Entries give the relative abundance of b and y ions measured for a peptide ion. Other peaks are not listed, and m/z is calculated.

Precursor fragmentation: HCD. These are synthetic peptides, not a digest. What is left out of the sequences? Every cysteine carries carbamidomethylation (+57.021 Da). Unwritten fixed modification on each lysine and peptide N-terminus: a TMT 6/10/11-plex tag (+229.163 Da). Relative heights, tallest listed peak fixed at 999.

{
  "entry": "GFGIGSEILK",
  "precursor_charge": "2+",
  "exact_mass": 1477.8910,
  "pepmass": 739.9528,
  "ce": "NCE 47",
  "peaks": [[1103.630, 20, "b9"], [1045.646, 20, "y8"], [990.546, 70, "b8"], [988.624, 10, "y7"], [877.462, 380, "b7"], [875.540, 70, "y6"], [818.518, 30, "y5"], [748.419, 220, "b6"], [731.486, 20, "y4"], [661.387, 210, "b5"], [604.366, 230, "b4"], [602.444, 110, "y3"], [491.282, 859, "b3"], [489.360, 340, "y2"], [434.260, 509, "b2"], [376.276, 769, "y1"], [287.192, 999, "b1"]]
}

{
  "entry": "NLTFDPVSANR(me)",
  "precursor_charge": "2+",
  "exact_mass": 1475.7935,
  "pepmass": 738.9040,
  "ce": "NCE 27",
  "peaks": [[1288.673, 20, "b10"], [1133.595, 30, "y10"], [1020.511, 60, "y9"], [1016.561, 20, "b7"], [919.463, 40, "y8"], [820.440, 769, "b5"], [772.395, 30, "y7"], [705.413, 40, "b4"], [657.368, 999, "y6"], [558.345, 80, "b3"], [461.247, 10, "y4"], [457.297, 110, "b2"], [374.215, 10, "y3"], [344.213, 120, "b1"], [303.178, 10, "y2"], [189.135, 90, "y1"]]
}

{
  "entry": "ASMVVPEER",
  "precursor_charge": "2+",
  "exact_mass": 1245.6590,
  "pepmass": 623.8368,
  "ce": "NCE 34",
  "peaks": [[1072.555, 70, "b8"], [946.466, 180, "y8"], [943.512, 250, "b7"], [859.434, 70, "y7"], [728.394, 80, "y6"], [717.417, 819, "b5"], [629.325, 100, "y5"], [618.348, 769, "b4"], [530.257, 190, "y4"], [519.280, 280, "b3"], [388.239, 150, "b2"], [304.162, 999, "y2"], [301.207, 240, "b1"], [175.119, 579, "y1"]]
}

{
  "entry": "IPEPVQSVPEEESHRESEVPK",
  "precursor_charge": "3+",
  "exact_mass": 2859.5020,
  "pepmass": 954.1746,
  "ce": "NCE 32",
  "peaks": [[1781.887, 207, "y13"], [1297.706, 69, "y9"], [1259.635, 276, "y20++"], [1211.108, 34, "y19++"], [1146.587, 276, "y18++"], [1079.630, 69, "b8"], [1048.526, 34, "y16++"], [984.497, 103, "y15++"], [980.561, 34, "b7"], [917.514, 69, "y6"], [893.529, 34, "b6"], [891.447, 379, "y13++"], [788.472, 69, "y5"], [778.399, 69, "y11++"], [713.878, 69, "y10++"], [649.357, 103, "y9++"], [572.397, 103, "y3"], [569.350, 207, "b3"], [537.311, 34, "y7++"], [473.328, 655, "y2"], [440.307, 34, "b2"], [376.276, 310, "y1"], [343.254, 999, "b1"]]
}

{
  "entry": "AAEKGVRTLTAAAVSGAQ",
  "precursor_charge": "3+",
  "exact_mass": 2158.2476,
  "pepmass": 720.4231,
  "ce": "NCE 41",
  "peaks": [[971.578, 90, "b16++"], [943.067, 80, "b15++"], [899.551, 140, "b14++"], [850.017, 789, "b13++"], [814.498, 999, "b12++"], [778.980, 519, "b11++"], [743.461, 220, "b10++"], [692.937, 50, "b9++"], [585.872, 50, "b7++"], [507.821, 30, "b6++"], [501.287, 50, "b3"], [458.287, 10, "b5++"], [372.244, 40, "b2"], [362.167, 40, "y4"], [301.207, 90, "b1"], [275.135, 40, "y3"], [218.114, 220, "y2"], [147.076, 889, "y1"]]
}

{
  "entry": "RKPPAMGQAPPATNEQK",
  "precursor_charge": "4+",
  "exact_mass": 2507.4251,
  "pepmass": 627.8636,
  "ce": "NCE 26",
  "peaks": [[1016.557, 50, "y7"], [1003.056, 90, "b15++"], [938.535, 170, "b14++"], [919.505, 40, "y6"], [881.514, 330, "b13++"], [848.468, 80, "y5"], [830.990, 569, "b12++"], [747.420, 190, "y4"], [746.945, 60, "b10++"], [711.726, 110, "b16+++"], [698.418, 999, "b9++"], [669.040, 549, "b15+++"], [662.900, 110, "b8++"], [633.377, 260, "y3"], [626.026, 250, "b14+++"], [588.011, 280, "b13+++"], [557.309, 190, "y8++"], [554.329, 360, "b12+++"], [530.650, 30, "b11+++"], [504.334, 509, "y2"], [498.299, 390, "b10+++"], [465.948, 320, "b9+++"], [424.737, 90, "y5++"], [376.276, 460, "y1"], [374.214, 80, "y4++"], [317.192, 30, "y3++"], [252.671, 40, "y2++"]]
}